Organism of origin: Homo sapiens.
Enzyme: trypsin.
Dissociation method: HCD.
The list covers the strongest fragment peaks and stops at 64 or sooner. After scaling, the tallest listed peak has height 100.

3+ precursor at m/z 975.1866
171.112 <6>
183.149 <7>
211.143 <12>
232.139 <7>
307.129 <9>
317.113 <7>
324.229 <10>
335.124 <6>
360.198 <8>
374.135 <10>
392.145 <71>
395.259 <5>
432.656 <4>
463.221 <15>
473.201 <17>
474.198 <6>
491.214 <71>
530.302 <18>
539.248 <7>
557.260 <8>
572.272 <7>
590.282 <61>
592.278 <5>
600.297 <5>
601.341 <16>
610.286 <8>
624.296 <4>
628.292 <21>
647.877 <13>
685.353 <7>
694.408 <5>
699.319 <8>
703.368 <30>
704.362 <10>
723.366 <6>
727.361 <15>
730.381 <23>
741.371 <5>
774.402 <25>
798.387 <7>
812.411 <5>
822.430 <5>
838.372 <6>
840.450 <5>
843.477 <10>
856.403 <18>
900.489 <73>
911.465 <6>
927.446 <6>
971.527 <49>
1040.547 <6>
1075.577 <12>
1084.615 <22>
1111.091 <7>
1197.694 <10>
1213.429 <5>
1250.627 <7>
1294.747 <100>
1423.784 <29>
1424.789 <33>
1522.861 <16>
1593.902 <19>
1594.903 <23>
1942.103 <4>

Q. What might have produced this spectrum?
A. (+42.01)-EYGVVLAPDGSTVAVEPLLAGLEAGLQGR
Certainty: very high

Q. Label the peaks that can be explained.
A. 1294.747: y13, 900.489: y9, 491.214: b4, 392.145: b3, 590.282: b5, 971.527: y10, 1424.789: y14 isotope, 703.368: b6, 1423.784: y14, 774.402: b7, 1594.903: y16 isotope, 730.381: y7, 1084.615: y11, 1593.902: y16, 530.302: y5, 473.201: b4-H2O, 1522.861: y15, 601.341: y6, 463.221: a4, 647.877: y13++, 211.143: internal PL, 1075.577: y22++, 374.135: b3-H2O, 324.229: internal PLL, 1197.694: y12, 307.129: a2, 557.260: internal PDGSTV, 360.198: y3, 183.149: internal PL-CO, 685.353: b6-H2O, 1111.091: y23++, 317.113: b2-H2O, 232.139: y2, 572.272: b5-H2O, 171.112: internal VA, 335.124: b2

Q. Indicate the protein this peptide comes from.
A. N-acetylmuramoyl-L-alanine amidase (PGLYRP2, Q96PD5), residues 107 to 135.